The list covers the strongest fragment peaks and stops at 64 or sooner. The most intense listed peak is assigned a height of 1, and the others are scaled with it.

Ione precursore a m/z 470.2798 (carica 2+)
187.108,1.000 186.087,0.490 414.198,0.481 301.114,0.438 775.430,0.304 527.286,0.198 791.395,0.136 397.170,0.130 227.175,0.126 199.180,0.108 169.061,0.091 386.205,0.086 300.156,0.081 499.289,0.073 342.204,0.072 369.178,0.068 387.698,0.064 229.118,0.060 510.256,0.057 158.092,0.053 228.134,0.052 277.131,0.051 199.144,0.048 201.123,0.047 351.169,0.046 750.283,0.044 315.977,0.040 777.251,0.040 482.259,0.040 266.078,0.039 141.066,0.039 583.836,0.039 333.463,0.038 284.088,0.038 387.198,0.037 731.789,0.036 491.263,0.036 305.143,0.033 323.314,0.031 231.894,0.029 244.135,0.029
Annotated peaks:
- a2+, 158.092
- b2-NH3+, 169.061
- b2+, 186.087
- y2+, 187.108
- internal-II-CO, 199.180
- internal-DI-CO, 201.123
- internal-II, 227.175
- internal-DI, 229.118
- b3-NH3+, 284.088
- internal-ADI, 300.156
- b3+, 301.114
- internal-DII, 342.204
- a4+, 386.205
- b4-NH3+, 397.170
- b4+, 414.198
- a5+, 499.289
- b5-NH3+, 510.256
- b5+, 527.286
ID: NADIIIIPA (confident, 98%)
Modifications: none | Elemental formula: C43H74N10O13 | Theoretical neutral mass: 938.5437 Da | Error: +1.5 ppm | Matched intensity: 73% | Backbone bonds with an ion: 5 of 8 | Peptide ends: one end was not made by the enzyme

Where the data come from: The biological material was derived from Madurella mycetomatis. Conditions of this sample: strain: MM55; material: mycelia; treatment: iron limitation; time: 7 days; medium: iron-deplete yeast nitrogen base with glucose and glutamine, pH 6.5; extract: SDS lysate, FASP tryptic digest. Proteolysis was carried out with trypsin. Fragmentation: HCD; instrument: Q Exactive.